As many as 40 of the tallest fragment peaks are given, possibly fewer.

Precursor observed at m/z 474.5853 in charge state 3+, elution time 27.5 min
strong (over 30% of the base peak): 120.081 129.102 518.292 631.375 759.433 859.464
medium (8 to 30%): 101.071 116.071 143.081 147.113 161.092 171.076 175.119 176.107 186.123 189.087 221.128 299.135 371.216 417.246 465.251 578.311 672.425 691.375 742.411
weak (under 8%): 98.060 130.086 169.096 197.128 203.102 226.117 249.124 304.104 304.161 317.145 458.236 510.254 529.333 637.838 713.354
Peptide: FTEGKPAPNSFVK
Confidence: 99%
Precursor error: -0.7 ppm
Bonds covered: 6 of 12
Residues the ladder does not order: E3-K5, P6-A7, P8-S10, F11-V12
Ion assignments: y_1 +K 147.113, y_3++ +FV 197.128, y_6 +PNS 691.375, y_8 +PA 859.464, y_12++ 637.838, b_2 +FT 249.124, y_1-H2O 129.102, y_1-NH3 130.086, y_11-H2O++ 578.311, b_7-H2O 713.354, a_2 221.128, int. PNS 299.135, imm(F) 120.081

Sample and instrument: Taxon: Maribacter sp. MAR_2009_72. Digestion was done with trypsin. Measured on Q Exactive HF (HCD).